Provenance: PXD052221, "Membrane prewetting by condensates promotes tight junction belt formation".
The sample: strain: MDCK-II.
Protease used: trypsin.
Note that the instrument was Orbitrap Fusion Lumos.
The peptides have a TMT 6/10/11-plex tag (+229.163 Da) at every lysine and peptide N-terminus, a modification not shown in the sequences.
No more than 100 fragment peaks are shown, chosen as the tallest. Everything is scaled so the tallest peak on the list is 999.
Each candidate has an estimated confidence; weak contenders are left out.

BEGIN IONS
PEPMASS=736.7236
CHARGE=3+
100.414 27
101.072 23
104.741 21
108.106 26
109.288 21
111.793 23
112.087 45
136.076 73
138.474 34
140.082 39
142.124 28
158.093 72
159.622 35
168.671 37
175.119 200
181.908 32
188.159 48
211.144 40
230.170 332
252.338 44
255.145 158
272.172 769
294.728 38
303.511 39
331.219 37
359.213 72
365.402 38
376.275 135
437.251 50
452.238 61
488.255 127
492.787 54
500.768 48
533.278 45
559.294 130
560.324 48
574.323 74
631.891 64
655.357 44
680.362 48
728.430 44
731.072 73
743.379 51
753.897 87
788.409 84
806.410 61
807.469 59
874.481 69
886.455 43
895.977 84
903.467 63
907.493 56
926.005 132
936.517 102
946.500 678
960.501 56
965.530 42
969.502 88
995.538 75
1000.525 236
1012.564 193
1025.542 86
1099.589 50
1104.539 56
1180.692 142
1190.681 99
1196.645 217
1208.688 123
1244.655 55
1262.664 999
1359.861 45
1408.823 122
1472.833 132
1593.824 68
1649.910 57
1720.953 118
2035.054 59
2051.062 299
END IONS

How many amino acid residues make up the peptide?
The peptide has 15 residues.

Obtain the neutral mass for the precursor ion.
2207.149 Da, from (m/z − 1.00728) × 3.

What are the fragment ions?
101.072 = Q immonium | 112.087 = R-NH3 immonium | 158.093 = y1-NH3 | 175.119 = y1 | 230.170 = cleaved tag | 255.145 = y2-NH3 | 272.172 = y2 | 533.278 = b3 | 574.323 = b6^2 | 680.362 = b8^2 | 753.897 = b9^2 | 788.409 = b10-H2O^2 | 946.500 = y8 | 1244.655 = b7-H2O | 1262.664 = b7 | 1593.824 = b10

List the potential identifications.
SESQKEDPFSITEPR (confidence 0.99)

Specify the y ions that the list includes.
y1, y2 and y8.

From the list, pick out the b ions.
b3, b6, b7, b8, b9 and b10.

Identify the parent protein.
Zinc finger protein 281 (A0A8C0YUH7), residues 624 to 638 (not unique: other genes encoding it, 4).